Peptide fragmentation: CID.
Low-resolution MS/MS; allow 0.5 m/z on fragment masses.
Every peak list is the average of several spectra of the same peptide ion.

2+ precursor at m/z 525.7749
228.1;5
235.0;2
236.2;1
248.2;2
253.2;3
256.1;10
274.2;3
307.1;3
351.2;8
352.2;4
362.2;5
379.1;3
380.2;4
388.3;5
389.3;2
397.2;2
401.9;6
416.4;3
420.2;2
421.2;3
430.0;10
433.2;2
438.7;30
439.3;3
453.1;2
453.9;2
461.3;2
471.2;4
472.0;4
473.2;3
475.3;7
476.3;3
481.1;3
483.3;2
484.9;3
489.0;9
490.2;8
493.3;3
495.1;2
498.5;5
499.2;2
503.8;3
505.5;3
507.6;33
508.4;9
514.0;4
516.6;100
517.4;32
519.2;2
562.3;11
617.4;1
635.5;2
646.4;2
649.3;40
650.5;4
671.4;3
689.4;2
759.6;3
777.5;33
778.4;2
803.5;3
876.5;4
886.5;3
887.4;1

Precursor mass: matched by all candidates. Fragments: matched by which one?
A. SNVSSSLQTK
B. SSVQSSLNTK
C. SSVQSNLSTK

SSVQSSLNTK, candidate B. Looking at matched b and y ions, we get 6 for A, 14 for B and 11 for C.

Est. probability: 0.99
Fragment ions: p-18^2+ 516.6, y6 649.3, y7 777.5, y8^2+ 438.7, y5 562.3, b3-18 256.1, y8-18^2+ 430.0, y4 475.3, y3 362.2, y8 876.5, b5-18 471.2, b3 274.2, b7-18 671.4, y4 M+1 476.3, b9-18 886.5, b8 803.5, y2 248.2, y7 M+1 778.4